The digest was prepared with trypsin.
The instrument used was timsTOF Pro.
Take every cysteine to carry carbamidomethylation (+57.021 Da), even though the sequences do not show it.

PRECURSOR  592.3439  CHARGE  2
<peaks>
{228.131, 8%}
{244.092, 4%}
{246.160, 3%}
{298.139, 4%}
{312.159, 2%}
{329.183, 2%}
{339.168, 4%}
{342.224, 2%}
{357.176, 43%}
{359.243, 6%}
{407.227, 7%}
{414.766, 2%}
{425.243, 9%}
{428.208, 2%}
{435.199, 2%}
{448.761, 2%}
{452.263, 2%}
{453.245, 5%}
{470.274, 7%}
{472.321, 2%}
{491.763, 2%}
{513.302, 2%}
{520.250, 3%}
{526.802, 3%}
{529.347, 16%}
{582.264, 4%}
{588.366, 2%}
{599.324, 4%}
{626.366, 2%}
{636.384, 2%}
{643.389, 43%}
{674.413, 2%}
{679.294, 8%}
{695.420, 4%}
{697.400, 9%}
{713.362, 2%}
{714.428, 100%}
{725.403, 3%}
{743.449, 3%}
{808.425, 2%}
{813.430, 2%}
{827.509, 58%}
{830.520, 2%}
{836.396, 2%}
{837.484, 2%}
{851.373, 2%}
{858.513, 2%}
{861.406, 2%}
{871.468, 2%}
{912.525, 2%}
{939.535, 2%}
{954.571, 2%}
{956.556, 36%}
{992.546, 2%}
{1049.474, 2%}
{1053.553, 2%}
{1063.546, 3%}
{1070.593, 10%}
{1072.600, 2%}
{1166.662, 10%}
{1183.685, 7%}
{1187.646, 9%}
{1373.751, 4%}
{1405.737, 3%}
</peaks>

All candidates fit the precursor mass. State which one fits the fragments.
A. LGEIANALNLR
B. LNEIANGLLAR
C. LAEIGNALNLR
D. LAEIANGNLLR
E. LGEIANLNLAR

B, which is LNEIANGLLAR.

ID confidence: very strong, 99%
Explained peaks:
| m/z | ion |
|---|---|
| 228.131 | b2 |
| 244.092 | NE internal |
| 246.160 | y2 |
| 329.183 | a3 |
| 339.168 | b3-H2O |
| 357.176 | b3 |
| 359.243 | y3 |
| 470.274 | y9-NH3²⁺ |
| 472.321 | y4 |
| 526.802 | y10-H2O²⁺ |
| 529.347 | y5 |
| 626.366 | y6-NH3 |
| 643.389 | y6 |
| 697.400 | y7-NH3 |
| 714.428 | y7 |
| 808.425 | b8-NH3 |
| 827.509 | y8 |
| 939.535 | y9-NH3 |
| 956.556 | y9 |
| 992.546 | b10-NH3 |
| 1053.553 | y10-NH3 |
| 1070.593 | y10 |
| 1183.685 | parent |